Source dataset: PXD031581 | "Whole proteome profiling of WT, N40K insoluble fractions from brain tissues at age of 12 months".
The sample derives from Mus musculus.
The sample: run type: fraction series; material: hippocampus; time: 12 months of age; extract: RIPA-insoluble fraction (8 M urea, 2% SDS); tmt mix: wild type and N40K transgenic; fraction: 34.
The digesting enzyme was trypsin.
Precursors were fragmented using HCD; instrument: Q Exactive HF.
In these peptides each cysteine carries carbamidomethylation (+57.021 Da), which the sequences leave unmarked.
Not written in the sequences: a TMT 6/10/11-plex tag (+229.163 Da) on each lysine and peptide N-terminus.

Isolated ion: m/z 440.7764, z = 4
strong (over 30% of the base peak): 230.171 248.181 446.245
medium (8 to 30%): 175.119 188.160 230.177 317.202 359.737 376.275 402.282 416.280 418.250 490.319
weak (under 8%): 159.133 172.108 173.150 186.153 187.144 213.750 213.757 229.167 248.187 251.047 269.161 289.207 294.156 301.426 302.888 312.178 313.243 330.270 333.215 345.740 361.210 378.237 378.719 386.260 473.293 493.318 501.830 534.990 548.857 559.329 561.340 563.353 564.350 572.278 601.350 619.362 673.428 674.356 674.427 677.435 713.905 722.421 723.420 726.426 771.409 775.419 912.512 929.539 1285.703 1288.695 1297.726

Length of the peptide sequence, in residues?
Length: 9 residues.

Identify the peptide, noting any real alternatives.
MKLPGRENK
Match confidence: very high

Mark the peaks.
y1 (376.28), y2 (490.32), y3 (619.36), y6 (929.54), b1 (361.21), b2^2 (359.74), b3^2 (416.28), b5^2 (493.32), y2-17 (473.29), y3-18 (601.35), y6-17 (912.51), a1 (333.22), intact tag (230.17)